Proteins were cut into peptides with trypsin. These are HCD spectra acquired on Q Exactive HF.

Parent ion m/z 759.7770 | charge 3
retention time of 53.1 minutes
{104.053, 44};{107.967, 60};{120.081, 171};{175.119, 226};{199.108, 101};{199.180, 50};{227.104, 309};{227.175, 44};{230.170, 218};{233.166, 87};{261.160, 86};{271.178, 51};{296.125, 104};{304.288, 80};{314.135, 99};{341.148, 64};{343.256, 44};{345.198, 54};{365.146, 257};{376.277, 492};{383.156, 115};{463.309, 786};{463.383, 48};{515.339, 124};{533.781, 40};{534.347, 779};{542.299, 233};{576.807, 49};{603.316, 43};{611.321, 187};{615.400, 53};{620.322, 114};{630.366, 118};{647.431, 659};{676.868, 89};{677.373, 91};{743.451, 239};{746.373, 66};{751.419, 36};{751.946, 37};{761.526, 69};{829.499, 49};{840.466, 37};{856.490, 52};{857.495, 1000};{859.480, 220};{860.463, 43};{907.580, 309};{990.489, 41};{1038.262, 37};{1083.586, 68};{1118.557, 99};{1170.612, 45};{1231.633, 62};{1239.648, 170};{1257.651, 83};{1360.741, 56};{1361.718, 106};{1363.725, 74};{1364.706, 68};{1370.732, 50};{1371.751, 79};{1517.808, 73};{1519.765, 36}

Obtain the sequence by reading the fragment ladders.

The neutral mass of the precursor (m/z 759.7770, 3+) is 2276.309 Da.

y ions: C-terminus first, starting mass water plus a proton (19.018):
y1 376.277: +357.259 = K(+229.16)
y2 463.309: +87.032 = S
y3 534.347: +71.038 = A
y4 647.431: +113.084 = L/I
y6 907.580: +260.149 = a gap, perhaps F + L/I
Subtract the last y ion from the whole peptide (MH+): 1369.74 = an open gap

b series, read from the N-terminus, starting from a proton (1.007):
b? 515.339: +514.332 = an open gap
b? 630.366: +115.027 = maybe D
b? 743.451: +113.085 = L/I
b? 857.495: +114.044 = N
b? 1083.586: +226.091 = a gap, perhaps E + P
b? 1170.612: +87.026 = S
b? 1257.651: +87.039 = S
b? 1370.732: +113.081 = L/I
b? 1517.808: +147.076 = F

Joining the ladders at b 1517.808 and y 647.431: 113.08 = L/I

From these steps alone: [gap 514.332][gap 115.027]LN[gap 226.091]SSLFLLASK(+229.16). Each L may be isoleucine.

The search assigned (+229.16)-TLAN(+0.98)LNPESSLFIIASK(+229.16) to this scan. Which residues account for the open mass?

Gap 514.332 -> (+229.16)-TLA (514.332)
Gap 115.027 -> N(+0.98) (115.027)
Gap 226.091 -> PE (226.095)
Whole peptide: calculated 2276.303 Da, measured 2276.309.

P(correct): 99%
Peaks accounted for: 120.081 is imm(F) | 199.108 is internal PE-CO | 199.180 is internal II-CO | 227.104 is internal PE | 227.175 is internal II | 230.170 is cleaved tag | 233.166 is internal LF-CO | 261.160 is internal LF | 296.125 is internal PES-H2O | 314.135 is internal PES | 341.148 is internal NPE | 376.277 is y1 | 463.309 is y2 | 515.339 is b3 | 534.347 is y3 | 630.366 is b4 | 647.431 is y4 | 743.451 is b5 | 829.499 is a6 | 840.466 is b6-NH3 | 857.495 is b6 | 907.580 is y6 | 1083.586 is b8 | 1170.612 is b9 | 1239.648 is b10-H2O | 1257.651 is b10 | 1370.732 is b11 | 1517.808 is b12